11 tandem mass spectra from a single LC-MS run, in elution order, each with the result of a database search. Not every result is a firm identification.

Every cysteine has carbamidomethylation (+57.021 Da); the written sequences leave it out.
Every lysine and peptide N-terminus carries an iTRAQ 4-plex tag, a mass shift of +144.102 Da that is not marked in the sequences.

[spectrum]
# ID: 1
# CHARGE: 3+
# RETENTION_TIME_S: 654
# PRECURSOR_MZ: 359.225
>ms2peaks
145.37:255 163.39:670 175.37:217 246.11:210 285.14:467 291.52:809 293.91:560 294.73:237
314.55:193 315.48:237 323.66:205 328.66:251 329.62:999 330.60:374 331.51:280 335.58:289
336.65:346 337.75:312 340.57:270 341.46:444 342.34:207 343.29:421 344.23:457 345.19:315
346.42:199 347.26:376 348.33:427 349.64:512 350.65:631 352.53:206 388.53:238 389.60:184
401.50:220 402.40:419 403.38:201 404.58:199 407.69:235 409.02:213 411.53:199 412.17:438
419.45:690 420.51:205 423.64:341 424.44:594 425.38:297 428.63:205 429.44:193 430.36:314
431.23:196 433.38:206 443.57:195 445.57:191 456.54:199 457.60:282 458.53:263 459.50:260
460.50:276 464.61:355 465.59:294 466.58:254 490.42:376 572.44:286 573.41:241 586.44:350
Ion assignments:
  336.65 b5 2+
  246.11 a1
Possible peptides: {"EADIVIK": "40%", "HHPGIVK": "20%", "other": "40%"}
Different peptides fit this precursor.

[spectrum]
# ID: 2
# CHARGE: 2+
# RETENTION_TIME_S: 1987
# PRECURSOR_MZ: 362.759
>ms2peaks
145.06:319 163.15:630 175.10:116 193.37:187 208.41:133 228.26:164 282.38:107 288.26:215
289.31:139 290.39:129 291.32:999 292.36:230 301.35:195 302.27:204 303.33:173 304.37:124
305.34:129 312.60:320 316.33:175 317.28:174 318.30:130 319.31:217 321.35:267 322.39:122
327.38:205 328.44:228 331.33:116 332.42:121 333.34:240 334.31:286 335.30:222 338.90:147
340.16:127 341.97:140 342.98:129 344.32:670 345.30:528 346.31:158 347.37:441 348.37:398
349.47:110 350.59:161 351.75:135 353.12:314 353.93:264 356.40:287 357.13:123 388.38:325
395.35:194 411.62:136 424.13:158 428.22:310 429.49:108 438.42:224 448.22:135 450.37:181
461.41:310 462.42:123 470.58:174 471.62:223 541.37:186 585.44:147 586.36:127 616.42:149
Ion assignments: no ion series assigned
Possible peptides: none found

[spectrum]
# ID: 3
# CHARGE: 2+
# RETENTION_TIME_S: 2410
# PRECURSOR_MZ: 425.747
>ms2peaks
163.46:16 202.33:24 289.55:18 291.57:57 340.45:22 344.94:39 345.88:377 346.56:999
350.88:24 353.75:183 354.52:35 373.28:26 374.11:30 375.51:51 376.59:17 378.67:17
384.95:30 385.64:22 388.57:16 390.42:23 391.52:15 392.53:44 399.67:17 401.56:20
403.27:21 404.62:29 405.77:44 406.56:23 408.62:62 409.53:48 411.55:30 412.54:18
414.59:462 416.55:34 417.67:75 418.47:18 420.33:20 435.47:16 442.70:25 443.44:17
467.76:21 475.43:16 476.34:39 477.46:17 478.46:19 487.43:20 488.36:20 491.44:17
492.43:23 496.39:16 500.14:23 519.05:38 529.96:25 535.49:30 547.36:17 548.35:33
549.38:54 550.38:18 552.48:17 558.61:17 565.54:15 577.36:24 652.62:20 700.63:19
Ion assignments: no ion series assigned
Possible peptides: unassigned

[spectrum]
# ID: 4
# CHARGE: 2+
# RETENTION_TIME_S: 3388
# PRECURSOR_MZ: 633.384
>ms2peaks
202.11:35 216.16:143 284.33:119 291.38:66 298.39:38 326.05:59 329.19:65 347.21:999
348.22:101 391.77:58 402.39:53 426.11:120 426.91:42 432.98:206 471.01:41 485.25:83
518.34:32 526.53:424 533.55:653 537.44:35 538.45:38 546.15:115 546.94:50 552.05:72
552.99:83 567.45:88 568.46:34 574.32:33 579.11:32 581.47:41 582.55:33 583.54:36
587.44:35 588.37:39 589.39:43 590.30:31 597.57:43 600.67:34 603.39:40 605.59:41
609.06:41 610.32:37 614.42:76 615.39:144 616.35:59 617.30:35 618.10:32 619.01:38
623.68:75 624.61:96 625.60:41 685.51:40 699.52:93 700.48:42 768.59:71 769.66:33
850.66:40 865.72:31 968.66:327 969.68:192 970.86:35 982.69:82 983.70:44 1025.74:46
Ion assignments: no ion series assigned
Possible peptides: unidentified

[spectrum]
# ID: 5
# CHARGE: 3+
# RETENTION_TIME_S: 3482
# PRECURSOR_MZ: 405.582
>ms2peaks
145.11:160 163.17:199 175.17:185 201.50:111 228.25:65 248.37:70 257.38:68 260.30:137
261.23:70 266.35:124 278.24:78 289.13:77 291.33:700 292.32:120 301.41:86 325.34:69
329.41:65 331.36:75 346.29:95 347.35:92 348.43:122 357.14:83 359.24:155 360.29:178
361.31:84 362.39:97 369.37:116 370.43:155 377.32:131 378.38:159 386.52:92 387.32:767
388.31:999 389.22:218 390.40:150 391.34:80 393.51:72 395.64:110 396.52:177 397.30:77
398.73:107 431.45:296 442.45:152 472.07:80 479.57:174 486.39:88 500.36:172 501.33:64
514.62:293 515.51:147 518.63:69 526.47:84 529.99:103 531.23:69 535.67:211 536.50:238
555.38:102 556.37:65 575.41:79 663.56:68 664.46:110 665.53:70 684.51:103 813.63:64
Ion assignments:
  387.32 y6 2+
  175.17 y1
  479.57 y8 2+
  442.45 b3
  266.35 y4 2+
  684.51 b5
  555.38 b4
  278.24 b4 2+
  331.36 y2
  329.41 b2
  813.63 b6
Possible peptides: {"IALLEEARR": "95%"}
Modifications: only the fixed ones | Molecular formula: C50[13C]3H95N16[15N]O15 | Intensity explained: 20%

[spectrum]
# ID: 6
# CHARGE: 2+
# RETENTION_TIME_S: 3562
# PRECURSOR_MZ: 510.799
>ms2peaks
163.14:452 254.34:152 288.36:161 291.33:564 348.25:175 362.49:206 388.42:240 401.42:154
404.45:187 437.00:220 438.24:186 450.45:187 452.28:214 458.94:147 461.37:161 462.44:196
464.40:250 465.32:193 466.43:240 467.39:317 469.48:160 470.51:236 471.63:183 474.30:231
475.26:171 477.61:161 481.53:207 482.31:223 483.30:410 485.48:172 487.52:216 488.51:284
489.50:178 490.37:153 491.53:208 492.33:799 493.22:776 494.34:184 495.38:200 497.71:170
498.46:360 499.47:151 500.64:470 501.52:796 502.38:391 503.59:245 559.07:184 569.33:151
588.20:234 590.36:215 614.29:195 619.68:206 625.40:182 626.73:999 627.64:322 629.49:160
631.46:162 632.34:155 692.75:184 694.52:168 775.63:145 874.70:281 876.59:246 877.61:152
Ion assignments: no ion series assigned
Possible peptides: no confident match

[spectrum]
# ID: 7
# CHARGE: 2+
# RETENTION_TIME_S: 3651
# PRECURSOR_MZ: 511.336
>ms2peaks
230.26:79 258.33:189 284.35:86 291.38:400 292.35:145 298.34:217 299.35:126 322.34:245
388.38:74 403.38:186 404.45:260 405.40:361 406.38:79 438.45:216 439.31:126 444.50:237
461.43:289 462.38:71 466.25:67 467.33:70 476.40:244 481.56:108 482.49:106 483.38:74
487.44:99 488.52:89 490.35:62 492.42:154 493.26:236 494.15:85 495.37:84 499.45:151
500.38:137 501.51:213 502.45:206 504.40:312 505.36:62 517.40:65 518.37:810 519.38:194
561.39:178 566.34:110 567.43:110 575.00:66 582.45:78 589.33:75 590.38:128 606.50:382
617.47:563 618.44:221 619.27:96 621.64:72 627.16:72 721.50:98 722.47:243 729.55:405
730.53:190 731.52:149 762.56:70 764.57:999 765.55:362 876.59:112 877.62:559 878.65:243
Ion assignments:
  764.57 y6
  518.37 y4
  617.47 y5
  291.38 y1
  765.55 y6 iso1
  405.40 b2
  504.40 b3
  461.43 y3
  404.45 y2
  476.40 a3
  519.38 y4 iso1
  258.33 b1
  561.39 b4
  230.26 a1
  406.38 b2 iso1
  462.38 y3 iso1
  505.36 b3 iso1
Possible peptides: {"IFVGGIK": "40%", "LFVGGIK": "40%", "LFVGGLK": "10%"}
The I/L forms fit the peaks equally well.

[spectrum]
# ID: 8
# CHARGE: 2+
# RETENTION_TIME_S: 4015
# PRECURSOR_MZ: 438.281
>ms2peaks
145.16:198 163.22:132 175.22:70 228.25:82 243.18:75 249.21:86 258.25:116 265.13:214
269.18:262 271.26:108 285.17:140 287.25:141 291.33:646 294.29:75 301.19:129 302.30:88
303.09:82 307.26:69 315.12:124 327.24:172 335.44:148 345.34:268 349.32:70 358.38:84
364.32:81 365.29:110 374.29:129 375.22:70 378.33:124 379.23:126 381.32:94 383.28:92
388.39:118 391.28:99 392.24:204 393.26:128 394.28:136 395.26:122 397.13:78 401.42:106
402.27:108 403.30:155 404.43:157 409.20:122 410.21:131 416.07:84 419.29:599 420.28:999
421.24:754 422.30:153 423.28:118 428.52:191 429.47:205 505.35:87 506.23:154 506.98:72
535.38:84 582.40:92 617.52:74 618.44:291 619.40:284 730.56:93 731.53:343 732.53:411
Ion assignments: no ion series assigned
Possible peptides: no peptide assigned

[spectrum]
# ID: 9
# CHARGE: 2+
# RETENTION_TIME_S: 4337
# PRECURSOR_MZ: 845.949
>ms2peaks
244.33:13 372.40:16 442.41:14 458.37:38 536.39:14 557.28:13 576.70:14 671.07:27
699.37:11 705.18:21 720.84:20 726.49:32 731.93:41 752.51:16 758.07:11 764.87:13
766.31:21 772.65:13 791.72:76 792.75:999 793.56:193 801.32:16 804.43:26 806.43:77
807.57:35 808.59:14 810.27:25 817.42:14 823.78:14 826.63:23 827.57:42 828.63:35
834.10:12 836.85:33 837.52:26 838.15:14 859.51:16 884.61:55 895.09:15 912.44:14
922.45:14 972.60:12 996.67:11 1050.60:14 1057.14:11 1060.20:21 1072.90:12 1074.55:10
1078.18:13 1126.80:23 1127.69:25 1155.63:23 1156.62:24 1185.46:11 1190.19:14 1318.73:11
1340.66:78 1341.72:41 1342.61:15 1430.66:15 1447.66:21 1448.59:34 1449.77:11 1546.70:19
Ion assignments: no ion series assigned
Possible peptides: no confident match

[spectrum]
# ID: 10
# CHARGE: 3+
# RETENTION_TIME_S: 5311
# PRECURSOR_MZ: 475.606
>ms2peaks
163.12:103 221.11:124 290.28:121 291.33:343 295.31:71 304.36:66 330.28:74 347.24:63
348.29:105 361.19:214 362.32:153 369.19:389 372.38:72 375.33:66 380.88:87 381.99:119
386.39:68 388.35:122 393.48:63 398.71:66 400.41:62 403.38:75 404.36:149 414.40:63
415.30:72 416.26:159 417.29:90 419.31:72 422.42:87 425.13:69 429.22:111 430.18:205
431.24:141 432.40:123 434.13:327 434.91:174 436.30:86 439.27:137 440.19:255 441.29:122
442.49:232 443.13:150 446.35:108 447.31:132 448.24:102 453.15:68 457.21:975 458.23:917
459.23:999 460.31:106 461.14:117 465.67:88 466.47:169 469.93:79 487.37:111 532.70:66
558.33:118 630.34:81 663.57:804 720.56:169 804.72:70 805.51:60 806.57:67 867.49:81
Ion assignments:
  459.23 b8 2+
  434.13 b3
  440.19 y8 2+
  361.19 y3
  720.56 y6
  416.26 b3-H2O
  532.70 b9 2+
Possible peptides: {"M[+15.9949]AALGTVLFSVR": "20%", "ANTTSNKEK": "10%", "other": "70%"}
Different peptides fit this precursor.

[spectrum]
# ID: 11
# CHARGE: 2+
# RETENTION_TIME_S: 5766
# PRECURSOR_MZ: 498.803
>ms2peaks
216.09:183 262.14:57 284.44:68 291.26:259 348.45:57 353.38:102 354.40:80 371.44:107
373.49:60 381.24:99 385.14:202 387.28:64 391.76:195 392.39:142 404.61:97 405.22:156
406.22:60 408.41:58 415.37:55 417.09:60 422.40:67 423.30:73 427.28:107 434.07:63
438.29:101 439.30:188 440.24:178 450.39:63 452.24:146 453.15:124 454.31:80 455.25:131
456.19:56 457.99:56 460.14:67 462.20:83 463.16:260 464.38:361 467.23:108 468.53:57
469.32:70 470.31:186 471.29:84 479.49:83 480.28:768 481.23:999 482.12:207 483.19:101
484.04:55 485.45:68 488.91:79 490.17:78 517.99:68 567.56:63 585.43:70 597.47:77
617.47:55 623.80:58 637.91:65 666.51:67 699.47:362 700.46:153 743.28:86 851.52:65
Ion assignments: no ion series assigned
Possible peptides: not identified

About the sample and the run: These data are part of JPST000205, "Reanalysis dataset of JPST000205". The biological material was derived from Homo sapiens. The enzyme used for digestion was trypsin. The instrument used was LTQ Orbitrap Velos. Fragments were measured at unit resolution, so match them within 0.5 m/z.